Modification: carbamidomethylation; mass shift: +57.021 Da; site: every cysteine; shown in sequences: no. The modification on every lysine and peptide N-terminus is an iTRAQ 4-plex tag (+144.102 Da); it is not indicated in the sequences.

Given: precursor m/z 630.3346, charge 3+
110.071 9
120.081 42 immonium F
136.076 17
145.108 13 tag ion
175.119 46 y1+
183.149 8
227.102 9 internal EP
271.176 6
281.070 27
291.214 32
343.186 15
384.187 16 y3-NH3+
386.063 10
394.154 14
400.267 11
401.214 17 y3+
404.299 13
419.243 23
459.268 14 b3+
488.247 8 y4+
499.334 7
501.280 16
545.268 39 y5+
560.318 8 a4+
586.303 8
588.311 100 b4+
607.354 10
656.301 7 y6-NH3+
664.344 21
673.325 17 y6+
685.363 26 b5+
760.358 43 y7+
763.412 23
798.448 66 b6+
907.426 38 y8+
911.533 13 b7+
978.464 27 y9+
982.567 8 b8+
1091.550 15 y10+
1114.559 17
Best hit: VTNEPILAFSQGSPER
Assignment confidence: very high, 99%
Modifications: only the fixed ones
Precursor error: +0.4 ppm
Matched intensity: 67%
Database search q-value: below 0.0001

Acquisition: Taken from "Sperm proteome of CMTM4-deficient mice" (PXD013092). The material is from Mus musculus. Experimental condition: material: sperm; itraq mix: Cmtm4 knockout and wild type. The proteins underwent trypsin digestion. Instrument | Q Exactive.